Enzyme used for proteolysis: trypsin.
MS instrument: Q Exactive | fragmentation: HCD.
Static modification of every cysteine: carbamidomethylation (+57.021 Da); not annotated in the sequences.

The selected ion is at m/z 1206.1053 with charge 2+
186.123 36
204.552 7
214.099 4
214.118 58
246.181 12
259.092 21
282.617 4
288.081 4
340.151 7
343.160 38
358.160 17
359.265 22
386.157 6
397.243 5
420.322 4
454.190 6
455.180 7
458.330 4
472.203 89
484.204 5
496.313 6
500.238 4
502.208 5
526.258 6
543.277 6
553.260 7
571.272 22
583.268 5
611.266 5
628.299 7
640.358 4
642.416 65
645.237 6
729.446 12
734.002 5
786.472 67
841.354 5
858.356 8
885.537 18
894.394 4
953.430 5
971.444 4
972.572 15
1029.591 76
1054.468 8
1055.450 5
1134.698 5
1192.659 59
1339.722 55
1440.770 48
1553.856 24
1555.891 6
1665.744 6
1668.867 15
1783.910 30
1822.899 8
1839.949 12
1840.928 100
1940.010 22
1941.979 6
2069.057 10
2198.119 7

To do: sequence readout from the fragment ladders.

The precursor, m/z 1206.1053 with charge state 2+, has neutral mass 2410.196 Da.

y-ion series, C-terminus onward, starting at 19.018 (water plus a proton):
y2 246.181: +227.163 = a gap that fits K + V (order open)
y3 359.265: +113.084 = L/I
y4 458.330: +99.065 = V
y6 642.416: +184.086 = a gap that fits P + S (order open)
y7 729.446: +87.030 = S
y8 786.472: +57.026 = G
y9 885.537: +99.065 = V
y10 972.572: +87.035 = S
y11 1029.591: +57.019 = G
y12 1192.659: +163.068 = Y
y13 1339.722: +147.063 = F
y14 1440.770: +101.048 = T
y15 1553.856: +113.086 = L/I
y16 1668.867: +115.011 = D
y17 1783.910: +115.043 = a gap consistent with D
y18 1840.928: +57.018 = G
y19 1940.010: +99.082 = V
y20 2069.057: +129.047 = E
What is left from the last y ion to MH+: 342.15 = an unresolved gap

b ladder, read from the N-terminal end, beginning with a proton (1.007):
b2 214.118: +213.111 = a gap that fits G + R, or N + V (order open)
b3 343.160: +129.042 = E
b4 472.203: +129.043 = E
b5 571.272: +99.069 = V
b6 628.299: +57.027 = G
b8 858.356: +230.057 = a gap consistent with D + D

So far the sequence reads [213.111 Da]EEVG[115.043 Da]DLTFYGSVGS[184.086 Da]VL[227.163 Da], with masses in place of the unread parts. Any L could be I.

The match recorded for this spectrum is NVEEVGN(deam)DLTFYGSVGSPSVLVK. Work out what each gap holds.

- NV: calculated 213.111, observed 213.111
- N(deam): calculated 115.027, observed 115.043
- PS: calculated 184.085, observed 184.086
- VK: calculated 227.163, observed 227.163
Peptide mass: 2410.190 Da (calculated).

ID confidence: 99%
Ions assigned: a2 (186.12), b2 (214.12), y2 (246.18), internal EE (259.09), internal GN(deam)D (288.08), internal VEE-H2O (340.15), b3 (343.16), internal VEE (358.16), y3 (359.27), internal PSVL (397.24), b4-H2O (454.19), b4-NH3 (455.18), y4 (458.33), b4 (472.20), internal PSVLV (496.31), a5 (543.28), b5-H2O (553.26), b5 (571.27), b6-NH3 (611.27), b6 (628.30), y6 (642.42), y7 (729.45), y8 (786.47), b8 (858.36), y9 (885.54), b9-H2O (953.43), y10 (972.57), y11 (1029.59), b10-H2O (1054.47), b10-NH3 (1055.45), y12 (1192.66), y13 (1339.72), y14 (1440.77), y15 (1553.86), y16 (1668.87), y17 (1783.91), y18 (1840.93), y19 (1940.01), y20 (2069.06)